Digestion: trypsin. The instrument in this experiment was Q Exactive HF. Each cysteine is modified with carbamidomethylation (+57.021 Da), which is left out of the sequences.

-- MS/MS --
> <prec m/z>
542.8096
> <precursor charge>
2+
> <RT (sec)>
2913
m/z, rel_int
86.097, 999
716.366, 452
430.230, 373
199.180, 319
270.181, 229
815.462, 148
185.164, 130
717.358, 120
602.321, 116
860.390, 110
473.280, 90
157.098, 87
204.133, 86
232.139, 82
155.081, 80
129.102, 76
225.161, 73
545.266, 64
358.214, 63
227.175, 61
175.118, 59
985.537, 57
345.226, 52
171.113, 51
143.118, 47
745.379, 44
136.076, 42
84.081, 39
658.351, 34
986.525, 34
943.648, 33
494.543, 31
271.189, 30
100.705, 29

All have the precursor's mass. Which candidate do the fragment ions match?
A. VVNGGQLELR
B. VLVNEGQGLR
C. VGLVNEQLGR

Select C (VGLVNEQLGR). Matched b and y ions by option: 3 for A, 4 for B and 9 for C.

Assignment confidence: 99%
Identified fragments: 86.097 (immonium L/I), 129.102 (a2), 143.118 (GL-28 internal), 157.098 (b2), 171.113 (GL internal), 175.118 (y1), 232.139 (y2), 270.181 (b3), 345.226 (y3), 473.280 (y4), 602.321 (y5), 716.366 (y6), 985.537 (y9)